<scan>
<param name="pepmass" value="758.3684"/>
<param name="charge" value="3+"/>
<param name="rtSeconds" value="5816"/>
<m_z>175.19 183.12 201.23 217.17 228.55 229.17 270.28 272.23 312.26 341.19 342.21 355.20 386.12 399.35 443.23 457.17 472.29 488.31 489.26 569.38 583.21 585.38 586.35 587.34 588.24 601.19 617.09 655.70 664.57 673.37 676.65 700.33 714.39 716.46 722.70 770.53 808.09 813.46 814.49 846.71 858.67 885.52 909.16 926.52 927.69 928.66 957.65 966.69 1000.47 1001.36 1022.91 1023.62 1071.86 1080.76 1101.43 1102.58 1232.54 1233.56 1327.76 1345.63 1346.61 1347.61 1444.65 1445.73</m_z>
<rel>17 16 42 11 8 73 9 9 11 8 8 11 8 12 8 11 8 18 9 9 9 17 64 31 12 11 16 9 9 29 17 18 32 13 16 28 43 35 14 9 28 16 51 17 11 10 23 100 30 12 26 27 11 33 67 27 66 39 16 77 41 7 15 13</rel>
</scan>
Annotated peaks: 175.19 y1 +R, 272.23 y2 +P, 488.31 y4 +Q(deam)S, 700.33 y12^2+, 808.09 y14^2+ +QS, 858.67 y15^2+ +T, 1080.76 y19^2+, 676.65 b12^2+, 341.19 y3-H2O, 342.21 y3-NH3, 183.12 a2, 312.26 a3, 443.23 a4
Candidates, best first: {"LPEMSTQSASRYFVTSQ(deam)SPR": "95%"}
Modified residues: deamidation on Q17
Formula: C97H153N27O34S
Monoisotopic mass: 2272.0794 Da
Bonds covered: 8 of 19
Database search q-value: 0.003
Protein: Matrix-remodeling-associated protein 5 (MXRA5, Q9NR99)
Location: 1621-1640

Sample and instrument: The biological source of the sample is Homo sapiens. The proteins underwent trypsin digestion. Fragmentation by HCD; spectra measured on Orbitrap Fusion. MS2 resolution: low (0.5 m/z tolerance).